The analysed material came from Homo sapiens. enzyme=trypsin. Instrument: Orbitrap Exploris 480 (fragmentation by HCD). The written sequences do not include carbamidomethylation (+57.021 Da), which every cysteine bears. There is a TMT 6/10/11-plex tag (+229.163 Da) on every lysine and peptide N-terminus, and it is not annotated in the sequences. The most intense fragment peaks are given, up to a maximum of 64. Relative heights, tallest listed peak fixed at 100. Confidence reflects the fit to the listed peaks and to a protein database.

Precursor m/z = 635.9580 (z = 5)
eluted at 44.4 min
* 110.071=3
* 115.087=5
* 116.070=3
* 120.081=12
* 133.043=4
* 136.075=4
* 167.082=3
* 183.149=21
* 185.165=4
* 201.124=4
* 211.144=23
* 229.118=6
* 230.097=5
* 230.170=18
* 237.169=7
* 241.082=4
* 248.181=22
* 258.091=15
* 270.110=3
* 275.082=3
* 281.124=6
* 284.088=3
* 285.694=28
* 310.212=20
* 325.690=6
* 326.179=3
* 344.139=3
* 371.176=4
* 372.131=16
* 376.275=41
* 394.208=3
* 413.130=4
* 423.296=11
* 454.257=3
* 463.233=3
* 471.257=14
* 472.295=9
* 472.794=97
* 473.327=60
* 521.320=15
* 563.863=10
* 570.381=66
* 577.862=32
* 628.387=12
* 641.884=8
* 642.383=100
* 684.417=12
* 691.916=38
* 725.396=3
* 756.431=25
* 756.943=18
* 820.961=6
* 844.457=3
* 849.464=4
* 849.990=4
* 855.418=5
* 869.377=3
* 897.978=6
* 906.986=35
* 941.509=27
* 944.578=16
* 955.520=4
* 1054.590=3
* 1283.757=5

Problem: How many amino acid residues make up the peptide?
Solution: 22 residues in total.

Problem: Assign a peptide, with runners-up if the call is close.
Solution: EKIDPLEVEEGDPIVLPCNPPK (0.99)

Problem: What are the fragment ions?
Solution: 642.38 -> b7^2, 472.79 -> b4^2, 570.38 -> y3, 473.33 -> y2, 376.28 -> y1, 691.92 -> b8^2, 906.99 -> b12^2, 577.86 -> b6^2, 285.69 -> y3^2, 941.51 -> y6, 756.43 -> b9^2, 211.14 -> PL internal, 183.15 -> PL-28 internal, 310.21 -> PIV internal, 230.17 -> cleaved tag, 944.58 -> b4, 372.13 -> PCN internal, 521.32 -> b5^2, 258.09 -> PC internal, 471.26 -> y6^2, 684.42 -> y4, 423.30 -> PIVL internal, 237.17 -> y2^2, 897.98 -> b12-18^2, 820.96 -> b10^2, 229.12 -> ID internal, 230.10 -> PC-28 internal, 1283.76 -> b7, 133.04 -> imm C(cam), 371.18 -> LPC internal, 201.12 -> ID-28 internal, 849.46 -> b11^2, 275.08 -> CN internal, 1054.59 -> y7, 270.11 -> GDP internal, 844.46 -> y5

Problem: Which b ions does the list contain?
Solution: b4, b5, b6, b7, b8, b9, b10, b11 and b12.

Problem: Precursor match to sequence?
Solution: Compared with the calculated m/z (635.9564), the error amounts to +2.6 ppm.

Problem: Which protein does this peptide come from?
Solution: Neural cell adhesion molecule L1-like protein (CHL1, O00533), residues 136 to 157.